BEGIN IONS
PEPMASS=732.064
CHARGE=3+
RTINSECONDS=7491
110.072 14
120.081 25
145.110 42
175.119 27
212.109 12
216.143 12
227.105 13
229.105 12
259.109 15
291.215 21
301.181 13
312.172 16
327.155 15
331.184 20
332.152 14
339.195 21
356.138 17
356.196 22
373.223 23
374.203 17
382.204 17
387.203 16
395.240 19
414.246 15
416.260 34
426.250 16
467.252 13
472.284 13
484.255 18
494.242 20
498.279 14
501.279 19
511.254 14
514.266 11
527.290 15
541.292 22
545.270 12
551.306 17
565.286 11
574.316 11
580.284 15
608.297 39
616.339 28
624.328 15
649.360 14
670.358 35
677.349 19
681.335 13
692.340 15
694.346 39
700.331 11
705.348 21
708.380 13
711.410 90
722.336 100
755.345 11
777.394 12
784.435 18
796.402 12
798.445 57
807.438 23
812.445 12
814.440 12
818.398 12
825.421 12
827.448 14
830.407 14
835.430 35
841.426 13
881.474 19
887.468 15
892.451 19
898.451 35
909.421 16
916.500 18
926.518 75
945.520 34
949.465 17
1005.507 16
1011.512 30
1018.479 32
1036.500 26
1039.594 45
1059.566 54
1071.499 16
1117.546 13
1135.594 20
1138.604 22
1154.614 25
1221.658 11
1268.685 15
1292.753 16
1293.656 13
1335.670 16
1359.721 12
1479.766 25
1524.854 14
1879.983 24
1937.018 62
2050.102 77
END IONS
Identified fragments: 145.110 is whole tag; 175.119 is y1; 416.260 is y4; 511.254 is int(PNVAE); 527.290 is y5-H2O; 616.339 is y6; 670.358 is b5; 827.448 is y15²⁺; 881.474 is b15-NH3²⁺; 926.518 is y9; 1039.594 is y10; 1138.604 is b9-NH3; 1154.614 is y11; 1268.685 is b10; 1479.766 is b12; 1524.854 is y14; 1879.983 is y17; 1937.018 is y18
Possible identities: {"(+144.10)-LGPEEITRDIPNVAEGALR": "99%"}
Modifications: an iTRAQ 4-plex tag on the N-terminus | Monoisotopic mass: 2193.1875 Da | Share of listed intensity explained: 24% | Cleavages seen: 11 of 18 | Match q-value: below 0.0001 | Species: Acidithiobacillus ferrooxidans | Stretches of unproven order: P3-E4, I6-R8, P11-N12, A14-E15, G16-L18

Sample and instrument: Taxonomy: Acidithiobacillus ferrooxidans ATCC 53993. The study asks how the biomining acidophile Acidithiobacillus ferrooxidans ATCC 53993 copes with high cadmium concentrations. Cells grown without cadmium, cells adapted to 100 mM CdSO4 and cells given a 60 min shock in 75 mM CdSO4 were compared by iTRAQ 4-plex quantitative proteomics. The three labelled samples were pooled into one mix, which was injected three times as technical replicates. The sample: strain: ATCC 53993; material: cells; itraq mix: control (114), adapted to 100 mM CdSO4 (115), 60 min shock in 75 mM CdSO4 (116). The proteins had been digested by trypsin. Instrument for these spectra: TripleTOF 5600.